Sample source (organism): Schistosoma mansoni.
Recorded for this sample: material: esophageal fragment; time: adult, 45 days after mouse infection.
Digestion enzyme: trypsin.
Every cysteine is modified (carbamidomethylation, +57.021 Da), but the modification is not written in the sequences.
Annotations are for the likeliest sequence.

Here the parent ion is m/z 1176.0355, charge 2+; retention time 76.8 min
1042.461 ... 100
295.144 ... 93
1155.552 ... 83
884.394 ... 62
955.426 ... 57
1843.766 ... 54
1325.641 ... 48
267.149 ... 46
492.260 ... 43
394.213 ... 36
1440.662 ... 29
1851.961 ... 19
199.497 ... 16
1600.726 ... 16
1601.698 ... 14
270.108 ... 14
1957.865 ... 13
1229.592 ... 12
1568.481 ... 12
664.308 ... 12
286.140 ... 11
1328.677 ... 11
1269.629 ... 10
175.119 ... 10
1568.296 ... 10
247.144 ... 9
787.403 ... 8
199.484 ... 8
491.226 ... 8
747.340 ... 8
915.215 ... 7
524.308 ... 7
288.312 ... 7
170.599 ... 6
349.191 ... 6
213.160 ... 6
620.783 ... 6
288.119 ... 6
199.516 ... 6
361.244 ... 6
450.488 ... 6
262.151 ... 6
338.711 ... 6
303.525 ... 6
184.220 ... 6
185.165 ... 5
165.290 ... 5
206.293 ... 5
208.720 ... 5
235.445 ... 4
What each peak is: 175.119 [y1]; 262.151 [y2]; 492.260 [y4]; 664.308 [y6]; 884.394 [y8]; 955.426 [y9]; 1042.461 [y10]; 1155.552 [y11]; 1325.641 [y13]; 1957.865 [y18]; 295.144 [b2]; 394.213 [b3]; 267.149 [a2]; 185.165 [int VL-CO]; 213.160 [int VL]; 247.144 [int FV]; 286.140 [int DGL]
Possible identities: {"FFVLDECDGLLSAGYGDMVSR": "secure, 99%"}
Elemental formula: C103H155N25O34S2 | Monoisotopic mass: 2350.0610 Da | Precursor error: -1.9 ppm | Share of listed intensity explained: 65% | Bond coverage: 11 of 20 | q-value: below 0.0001 | Taxon: Schistosoma mansoni | Neutral mass: 2350.056 Da | Order not shown by the fragments: L4-D8, G9-L10, G14-Y15, G16-D17, M18-V19